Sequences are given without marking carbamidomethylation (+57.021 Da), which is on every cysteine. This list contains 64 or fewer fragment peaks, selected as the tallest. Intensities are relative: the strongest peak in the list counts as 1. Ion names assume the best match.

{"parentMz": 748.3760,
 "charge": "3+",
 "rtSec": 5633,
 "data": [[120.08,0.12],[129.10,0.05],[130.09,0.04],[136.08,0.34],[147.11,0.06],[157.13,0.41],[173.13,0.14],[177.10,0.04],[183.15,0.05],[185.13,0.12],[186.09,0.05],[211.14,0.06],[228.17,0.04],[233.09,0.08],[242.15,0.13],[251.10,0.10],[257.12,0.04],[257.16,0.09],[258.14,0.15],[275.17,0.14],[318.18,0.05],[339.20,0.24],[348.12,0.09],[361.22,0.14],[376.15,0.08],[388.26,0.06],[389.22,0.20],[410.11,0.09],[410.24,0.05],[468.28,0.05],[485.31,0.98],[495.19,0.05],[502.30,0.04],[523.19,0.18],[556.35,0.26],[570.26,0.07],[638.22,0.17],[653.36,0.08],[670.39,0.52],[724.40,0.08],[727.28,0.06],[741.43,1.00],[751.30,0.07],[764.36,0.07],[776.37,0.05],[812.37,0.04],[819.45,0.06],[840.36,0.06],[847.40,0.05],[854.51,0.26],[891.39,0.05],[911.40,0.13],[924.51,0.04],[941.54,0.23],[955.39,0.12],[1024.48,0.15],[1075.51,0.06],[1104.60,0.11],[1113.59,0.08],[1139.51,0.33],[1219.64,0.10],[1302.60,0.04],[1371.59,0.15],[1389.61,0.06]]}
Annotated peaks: 147.11 is y1, 275.17 is y2, 388.26 is y3, 485.31 is y4, 556.35 is y5, 670.39 is y6, 741.43 is y7, 854.51 is y8, 941.54 is y9, 1104.60 is y10, 1219.64 is y11, 185.13 is b2, 242.15 is b3, 389.22 is b4, 502.30 is b5, 764.36 is b7, 911.40 is b8, 1024.48 is b9, 1139.51 is b10, 1389.61 is b12, 129.10 is y1-18, 130.09 is y1-17, 257.16 is y2-18, 258.14 is y2-17, 468.28 is y4-17, 653.36 is y6-17, 724.40 is y7-17, 924.51 is y9-17, 847.40 is b8-64, 1075.51 is b10-64, 1371.59 is b12-18, 157.13 is a2, 361.22 is a4, 183.15 is int PL-28, 186.09 is int AN, 211.14 is int PL, 233.09 is int YS-18, 251.10 is int YS, 257.12 is int ANA, 318.18 is int IGF, 339.20 is int PLQ, 376.15 is int IDM(ox), 410.11 is int DM(ox)M(ox), 410.24 is int APLQ, 523.19 is int IDM(ox)M(ox), 120.08 is F immonium, 136.08 is Y immonium
Assignment: AIGFIDM(ox)M(ox)IDYSIANAPLQK (99%)
Modified residues: oxidation on M7 and oxidation on M8
Chemical formula: C100H159N23O31S2
Calculated mass: 2242.1014 Da
Precursor mass error: +2.1 ppm
Order taken from the database: A1-I2, D6-M7

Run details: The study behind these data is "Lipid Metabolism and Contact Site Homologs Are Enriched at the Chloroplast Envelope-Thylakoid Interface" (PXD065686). Taxon: Lathyrus oleraceus. enzyme=trypsin. Data were collected on Orbitrap Eclipse.